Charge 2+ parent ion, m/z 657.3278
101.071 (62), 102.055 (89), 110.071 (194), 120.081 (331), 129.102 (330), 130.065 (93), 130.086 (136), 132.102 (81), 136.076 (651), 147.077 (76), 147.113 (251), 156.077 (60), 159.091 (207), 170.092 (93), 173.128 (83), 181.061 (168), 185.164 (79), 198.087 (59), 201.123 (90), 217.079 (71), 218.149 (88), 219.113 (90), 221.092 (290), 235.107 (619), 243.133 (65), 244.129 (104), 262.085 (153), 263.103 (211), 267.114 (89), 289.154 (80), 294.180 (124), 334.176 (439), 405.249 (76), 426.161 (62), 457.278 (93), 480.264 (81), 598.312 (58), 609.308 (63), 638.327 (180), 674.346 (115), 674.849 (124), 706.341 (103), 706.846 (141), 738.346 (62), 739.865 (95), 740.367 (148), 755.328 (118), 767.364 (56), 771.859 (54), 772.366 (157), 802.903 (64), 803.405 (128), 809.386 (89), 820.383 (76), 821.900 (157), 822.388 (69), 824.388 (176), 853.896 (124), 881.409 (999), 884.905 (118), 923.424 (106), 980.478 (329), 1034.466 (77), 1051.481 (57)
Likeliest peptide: YGLVGGEGGRTTF, probability 99%
Chemical formula: C58H88N16O19
Monoisotopic mass: 1312.6412 Da
Mass error: -0.1 ppm
Taxon: Homo sapiens
Order taken from the database: Y1-G2, G8-F13
Labelled peaks: 102.055 Imm-E, 120.081 Imm-F, 136.076 Imm-Y, 221.092 b2, 334.176 b3, 638.327 y6, 767.364 y7, 772.366 b9-H2O, 824.388 y8, 881.409 y9, 980.478 y10

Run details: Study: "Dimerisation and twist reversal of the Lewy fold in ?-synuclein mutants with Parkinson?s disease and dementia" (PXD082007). The sample comes from Homo sapiens. Digestion was done with trypsin. Peptide fragmentation: HCD.